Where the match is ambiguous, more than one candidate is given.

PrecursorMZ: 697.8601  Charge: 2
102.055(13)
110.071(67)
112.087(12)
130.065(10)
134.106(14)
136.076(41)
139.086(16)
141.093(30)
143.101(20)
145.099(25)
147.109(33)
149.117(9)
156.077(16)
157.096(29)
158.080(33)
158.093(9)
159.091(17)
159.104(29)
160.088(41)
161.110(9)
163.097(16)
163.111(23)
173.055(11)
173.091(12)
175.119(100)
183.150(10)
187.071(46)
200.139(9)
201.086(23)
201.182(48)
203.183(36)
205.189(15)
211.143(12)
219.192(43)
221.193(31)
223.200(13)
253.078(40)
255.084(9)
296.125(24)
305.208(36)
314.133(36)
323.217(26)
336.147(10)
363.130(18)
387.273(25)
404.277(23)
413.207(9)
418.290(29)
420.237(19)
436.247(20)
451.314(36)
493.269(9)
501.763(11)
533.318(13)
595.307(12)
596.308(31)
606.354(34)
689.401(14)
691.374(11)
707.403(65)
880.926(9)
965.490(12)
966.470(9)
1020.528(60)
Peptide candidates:
- [+304.2054]-MGLTPTDVAEG [secure]
Elemental formula: C52[13C]7H99N14[15N]O21S
Theoretical neutral mass: 1393.7066 Da
Precursor error: -0.7 ppm
Backbone bonds with an ion: 5 of 10
Neutral mass: 1393.706 Da
Ions assigned: b4 at 707.40; b7 at 1020.53; y2-H2O at 187.07; intact tag at 305.21; b3 at 606.35; b1 at 436.25; b4-H2O at 689.40; imm. E at 102.06; b2 at 493.27

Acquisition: Biological source: Penaeus vannamei. The sample: material: hepatopancreas; treatment: white spot syndrome virus infection; time: 12 h post infection. Digestion: trypsin. Instrument: Q Exactive HF.